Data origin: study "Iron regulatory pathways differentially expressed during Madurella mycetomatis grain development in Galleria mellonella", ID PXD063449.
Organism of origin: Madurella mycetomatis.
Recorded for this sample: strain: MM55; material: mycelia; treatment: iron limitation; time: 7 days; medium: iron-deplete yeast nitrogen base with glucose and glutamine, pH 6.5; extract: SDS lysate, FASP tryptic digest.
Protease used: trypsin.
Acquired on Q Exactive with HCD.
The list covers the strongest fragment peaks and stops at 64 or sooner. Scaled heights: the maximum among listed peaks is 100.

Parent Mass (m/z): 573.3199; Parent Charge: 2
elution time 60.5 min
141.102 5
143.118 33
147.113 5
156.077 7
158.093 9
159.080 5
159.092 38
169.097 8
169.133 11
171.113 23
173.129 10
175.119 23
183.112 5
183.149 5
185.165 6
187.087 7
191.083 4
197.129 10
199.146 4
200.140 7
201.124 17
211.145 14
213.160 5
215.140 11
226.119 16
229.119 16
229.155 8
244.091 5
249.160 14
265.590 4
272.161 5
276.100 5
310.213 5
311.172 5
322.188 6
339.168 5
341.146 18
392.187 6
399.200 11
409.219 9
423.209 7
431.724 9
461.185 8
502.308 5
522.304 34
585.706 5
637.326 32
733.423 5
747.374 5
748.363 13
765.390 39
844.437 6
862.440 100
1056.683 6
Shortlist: {"GLLPQDLSFR": "high"}
Calculated mass: 1144.6241 Da
Precursor error: +1.0 ppm
Cleavages seen: 8 of 9
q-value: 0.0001
Organism: Madurella mycetomatis
Residues the ladder does not order: G1-L2
Explained peaks: 143.12 a2 | 158.09 y1-NH3 | 171.11 b2 | 173.13 int. LS-CO | 175.12 y1 | 183.11 int. LS-H2O | 183.15 int. LP-CO | 201.12 int. LS | 211.15 int. LP | 226.12 int. PQ | 229.12 int. DL | 244.09 int. QD | 322.19 y2 | 341.15 int. PQD | 409.22 y3 | 423.21 y7-NH3^2 | 431.72 y7^2 | 522.30 y4 | 637.33 y5 | 747.37 y6-H2O | 748.36 y6-NH3 | 765.39 y6 | 844.44 y7-H2O | 862.44 y7